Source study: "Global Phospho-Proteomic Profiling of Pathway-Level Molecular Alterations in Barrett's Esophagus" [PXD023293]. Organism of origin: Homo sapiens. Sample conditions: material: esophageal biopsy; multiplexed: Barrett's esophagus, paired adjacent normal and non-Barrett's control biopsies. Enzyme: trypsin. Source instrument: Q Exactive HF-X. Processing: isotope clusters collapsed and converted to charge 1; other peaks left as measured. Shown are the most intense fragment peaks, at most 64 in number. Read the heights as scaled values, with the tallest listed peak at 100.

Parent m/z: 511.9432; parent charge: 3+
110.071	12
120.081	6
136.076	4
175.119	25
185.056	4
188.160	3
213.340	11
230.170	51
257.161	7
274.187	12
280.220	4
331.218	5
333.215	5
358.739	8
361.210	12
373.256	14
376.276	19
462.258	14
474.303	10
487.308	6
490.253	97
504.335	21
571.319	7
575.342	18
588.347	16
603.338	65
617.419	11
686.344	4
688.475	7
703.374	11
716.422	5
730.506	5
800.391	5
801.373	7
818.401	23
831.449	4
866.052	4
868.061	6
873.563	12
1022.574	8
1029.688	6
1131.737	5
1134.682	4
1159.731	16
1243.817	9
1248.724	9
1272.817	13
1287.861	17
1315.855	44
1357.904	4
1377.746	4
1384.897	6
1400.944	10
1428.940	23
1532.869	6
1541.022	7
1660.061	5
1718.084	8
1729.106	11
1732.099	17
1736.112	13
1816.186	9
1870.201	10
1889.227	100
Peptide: [+229.1629]-MELIDDNTVVR
Certainty: very strong
Elemental formula: C62[13C]4H113N16[15N]O22S
Theoretical neutral mass: 1532.8071 Da
Precursor error: +0.4 ppm
Intensity explained: 45%
Observed mass: 1532.808 Da
Order not fixed by the main ion series: none
Interpreted peaks:
m/z 490.253: b2
m/z 603.338: b3
m/z 230.170: cleaved tag
m/z 175.119: y1
m/z 818.401: y7
m/z 575.342: a3
m/z 588.347: y5
m/z 462.258: a2
m/z 373.256: y3
m/z 274.187: y2
m/z 361.210: b1
m/z 703.374: y6
m/z 474.303: y4
m/z 571.319: y5-NH3
m/z 801.373: y7-NH3
m/z 257.161: y2-NH3
m/z 716.422: b4
m/z 333.215: a1
m/z 800.391: y7-H2O
m/z 831.449: b5
m/z 686.344: y6-NH3